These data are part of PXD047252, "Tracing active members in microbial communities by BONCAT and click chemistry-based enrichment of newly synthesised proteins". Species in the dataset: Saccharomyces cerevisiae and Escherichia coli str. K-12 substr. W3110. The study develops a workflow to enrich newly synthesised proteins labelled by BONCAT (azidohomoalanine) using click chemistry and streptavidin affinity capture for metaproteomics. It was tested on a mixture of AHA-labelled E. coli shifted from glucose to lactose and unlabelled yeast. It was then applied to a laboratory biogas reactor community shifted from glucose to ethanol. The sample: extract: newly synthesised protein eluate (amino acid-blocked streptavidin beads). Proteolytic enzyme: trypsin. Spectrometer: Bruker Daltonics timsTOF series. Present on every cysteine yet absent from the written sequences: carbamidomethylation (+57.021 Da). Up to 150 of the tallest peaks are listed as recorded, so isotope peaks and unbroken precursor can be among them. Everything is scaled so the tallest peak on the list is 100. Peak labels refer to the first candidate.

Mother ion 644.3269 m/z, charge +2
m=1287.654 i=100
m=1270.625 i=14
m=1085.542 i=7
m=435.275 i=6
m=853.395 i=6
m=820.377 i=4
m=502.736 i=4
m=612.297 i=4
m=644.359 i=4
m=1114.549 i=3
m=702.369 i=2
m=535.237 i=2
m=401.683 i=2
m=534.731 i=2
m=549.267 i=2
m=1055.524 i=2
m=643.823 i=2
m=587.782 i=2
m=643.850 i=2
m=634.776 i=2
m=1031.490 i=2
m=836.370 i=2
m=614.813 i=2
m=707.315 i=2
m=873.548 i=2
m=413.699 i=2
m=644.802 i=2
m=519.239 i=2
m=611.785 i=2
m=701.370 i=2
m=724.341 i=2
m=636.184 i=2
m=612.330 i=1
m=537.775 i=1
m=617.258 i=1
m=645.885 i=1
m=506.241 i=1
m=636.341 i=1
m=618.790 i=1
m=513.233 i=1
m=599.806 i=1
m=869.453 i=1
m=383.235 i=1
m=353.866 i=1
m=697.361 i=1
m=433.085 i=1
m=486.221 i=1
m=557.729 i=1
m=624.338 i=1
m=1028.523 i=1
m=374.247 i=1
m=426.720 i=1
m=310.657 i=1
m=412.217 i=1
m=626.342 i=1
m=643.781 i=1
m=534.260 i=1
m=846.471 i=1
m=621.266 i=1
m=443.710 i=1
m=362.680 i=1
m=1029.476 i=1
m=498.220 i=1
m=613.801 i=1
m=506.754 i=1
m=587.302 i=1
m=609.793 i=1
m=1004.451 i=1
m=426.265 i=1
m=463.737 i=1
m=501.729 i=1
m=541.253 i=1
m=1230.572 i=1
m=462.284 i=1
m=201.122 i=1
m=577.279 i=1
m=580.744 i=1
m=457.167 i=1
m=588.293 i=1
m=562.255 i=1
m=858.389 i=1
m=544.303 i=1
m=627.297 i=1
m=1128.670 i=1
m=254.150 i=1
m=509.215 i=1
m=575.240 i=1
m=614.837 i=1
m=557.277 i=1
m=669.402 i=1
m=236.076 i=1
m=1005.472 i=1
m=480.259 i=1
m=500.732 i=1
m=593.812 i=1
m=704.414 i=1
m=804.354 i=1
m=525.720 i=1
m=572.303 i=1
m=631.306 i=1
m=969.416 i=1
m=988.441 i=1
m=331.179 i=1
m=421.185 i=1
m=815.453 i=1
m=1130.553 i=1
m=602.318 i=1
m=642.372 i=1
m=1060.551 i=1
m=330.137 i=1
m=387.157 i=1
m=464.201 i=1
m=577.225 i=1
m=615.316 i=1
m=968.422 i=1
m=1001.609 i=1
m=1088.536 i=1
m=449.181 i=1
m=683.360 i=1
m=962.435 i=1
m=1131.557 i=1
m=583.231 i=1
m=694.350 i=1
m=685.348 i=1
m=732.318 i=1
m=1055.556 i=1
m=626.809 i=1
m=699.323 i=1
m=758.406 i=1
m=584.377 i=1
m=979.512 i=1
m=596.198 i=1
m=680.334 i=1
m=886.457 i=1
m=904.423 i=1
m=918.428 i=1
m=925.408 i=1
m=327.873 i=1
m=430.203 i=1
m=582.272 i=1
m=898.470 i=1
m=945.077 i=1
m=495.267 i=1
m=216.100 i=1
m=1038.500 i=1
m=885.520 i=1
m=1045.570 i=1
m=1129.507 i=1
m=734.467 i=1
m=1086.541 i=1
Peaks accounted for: 216.100: b2 | 330.137: b3 | 362.680: b6 2+ | 435.275: y3 | 500.732: b8 2+ | 557.277: b9 2+ | 587.302: b5 | 683.360: y5-H2O | 701.370: y5 | 707.315: b6-NH3 | 724.341: b6 | 836.370: b7-NH3 | 853.395: b7 | 1055.524: y8-NH3 | 1287.654: precursor
Suggested sequence: SQNTRHEFLR - doubtful, 35% or anything else - leaning, 65%